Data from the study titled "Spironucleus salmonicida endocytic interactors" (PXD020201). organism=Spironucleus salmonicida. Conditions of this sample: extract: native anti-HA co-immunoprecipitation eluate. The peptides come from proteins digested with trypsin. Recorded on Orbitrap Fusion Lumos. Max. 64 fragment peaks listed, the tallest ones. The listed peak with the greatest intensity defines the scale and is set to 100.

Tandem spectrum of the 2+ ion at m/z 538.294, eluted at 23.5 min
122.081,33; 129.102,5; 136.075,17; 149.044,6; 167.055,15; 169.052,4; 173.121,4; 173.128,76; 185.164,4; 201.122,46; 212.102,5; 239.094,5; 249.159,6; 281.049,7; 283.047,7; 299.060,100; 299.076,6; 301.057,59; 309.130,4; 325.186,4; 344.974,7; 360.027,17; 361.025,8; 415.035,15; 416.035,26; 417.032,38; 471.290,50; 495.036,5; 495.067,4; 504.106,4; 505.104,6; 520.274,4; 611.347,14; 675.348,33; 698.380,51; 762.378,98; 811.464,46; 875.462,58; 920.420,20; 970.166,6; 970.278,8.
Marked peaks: [(471.290, "y4"), (675.348, "y6"), (762.378, "y7"), (875.462, "y8"), (201.122, "b2"), (129.102, "y1-H2O"), (611.347, "y6-CH4SO"), (698.380, "y7-CH4SO"), (811.464, "y8-CH4SO"), (173.128, "a2"), (325.186, "PNL internal")]
What it could be:
1) SLLSGM(ox)PNLK | 0.90
Modified residues: oxidation on M6; Chemical formula: C46H82N12O15S; Protein's organism: Spironucleus salmonicida; Measured neutral mass: 1074.573 Da